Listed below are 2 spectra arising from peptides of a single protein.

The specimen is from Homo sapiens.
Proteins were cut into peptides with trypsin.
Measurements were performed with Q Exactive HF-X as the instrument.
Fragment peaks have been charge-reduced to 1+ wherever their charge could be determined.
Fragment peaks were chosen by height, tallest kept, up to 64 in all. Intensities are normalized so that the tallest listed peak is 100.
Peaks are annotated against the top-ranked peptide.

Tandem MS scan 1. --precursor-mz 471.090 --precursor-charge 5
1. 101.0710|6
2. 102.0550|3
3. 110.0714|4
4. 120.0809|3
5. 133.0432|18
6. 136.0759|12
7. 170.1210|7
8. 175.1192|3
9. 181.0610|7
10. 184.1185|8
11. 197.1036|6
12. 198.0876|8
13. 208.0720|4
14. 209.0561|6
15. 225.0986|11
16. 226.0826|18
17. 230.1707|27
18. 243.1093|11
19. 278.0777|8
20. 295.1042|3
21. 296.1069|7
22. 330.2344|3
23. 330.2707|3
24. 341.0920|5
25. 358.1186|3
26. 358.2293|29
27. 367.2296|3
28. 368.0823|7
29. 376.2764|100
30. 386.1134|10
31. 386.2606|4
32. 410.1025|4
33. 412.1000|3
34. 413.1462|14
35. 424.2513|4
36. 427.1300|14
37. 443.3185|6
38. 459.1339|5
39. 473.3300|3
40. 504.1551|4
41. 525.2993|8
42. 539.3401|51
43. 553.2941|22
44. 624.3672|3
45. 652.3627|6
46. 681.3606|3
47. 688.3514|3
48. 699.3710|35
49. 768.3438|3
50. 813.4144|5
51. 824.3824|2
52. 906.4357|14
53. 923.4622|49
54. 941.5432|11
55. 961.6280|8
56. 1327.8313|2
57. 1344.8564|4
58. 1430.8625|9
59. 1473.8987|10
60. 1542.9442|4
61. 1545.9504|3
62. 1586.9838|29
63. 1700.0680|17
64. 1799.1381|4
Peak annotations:
376.2764	y(1)
961.6280	y(4)
1344.8564	y(7)
1473.8987	y(8)
1586.9838	y(9)
1700.0680	y(10)
1799.1381	y(11)
367.2296	b(1)
184.1185	b(1)²⁺
424.2513	b(2)
553.2941	b(3)
652.3627	b(4)
1327.8313	y(7)-NH3
525.2993	a(3)
624.3672	a(4)
102.0550	imm E
110.0714	imm H
230.1707	whole tag
Candidate: [TMT6plex]-HGEVILENIRPMK[TMT6plex]K[TMT6plex]
Certainty: 99%

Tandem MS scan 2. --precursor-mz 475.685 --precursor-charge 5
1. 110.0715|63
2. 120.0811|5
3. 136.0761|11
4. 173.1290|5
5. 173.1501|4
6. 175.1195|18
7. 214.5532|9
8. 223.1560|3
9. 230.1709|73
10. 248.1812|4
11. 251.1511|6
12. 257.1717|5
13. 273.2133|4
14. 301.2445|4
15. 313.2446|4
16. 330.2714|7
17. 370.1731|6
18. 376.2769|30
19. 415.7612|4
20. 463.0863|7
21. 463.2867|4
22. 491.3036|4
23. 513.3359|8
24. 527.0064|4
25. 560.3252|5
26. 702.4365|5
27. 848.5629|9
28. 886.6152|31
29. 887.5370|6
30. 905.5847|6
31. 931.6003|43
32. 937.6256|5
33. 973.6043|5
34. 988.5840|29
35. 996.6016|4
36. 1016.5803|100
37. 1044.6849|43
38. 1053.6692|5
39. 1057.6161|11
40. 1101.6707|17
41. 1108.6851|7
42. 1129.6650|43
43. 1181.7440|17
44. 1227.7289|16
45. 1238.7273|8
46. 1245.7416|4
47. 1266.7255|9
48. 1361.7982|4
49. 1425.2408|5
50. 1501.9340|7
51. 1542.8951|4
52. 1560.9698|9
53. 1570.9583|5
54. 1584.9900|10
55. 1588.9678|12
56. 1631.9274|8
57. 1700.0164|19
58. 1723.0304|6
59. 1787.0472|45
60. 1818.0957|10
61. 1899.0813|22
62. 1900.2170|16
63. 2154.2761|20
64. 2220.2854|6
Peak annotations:
376.2769	y(1)
491.3036	y(2)
848.5629	y(3)
1108.6851	y(5)
1245.7416	y(6)
415.7612	b(3)²⁺
887.5370	b(4)
1016.5803	b(5)
1129.6650	b(6)
1266.7255	b(7)
931.6003	y(4)-CH4SO
1044.6849	y(5)-CH4SO
1181.7440	y(6)-CH4SO
1227.7289	y(6)-H2O
1361.7982	b(8)-H2O
988.5840	a(5)
1101.6707	a(6)
1238.7273	a(7)
110.0715	imm H
230.1709	whole tag
Candidate: [TMT6plex]-NK[TMT6plex]EGEIHLM[Oxidation]K[TMT6plex]DK[TMT6plex]
Certainty: 99%

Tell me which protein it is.
Nesprin-2 (SYNE2, Q8WXH0).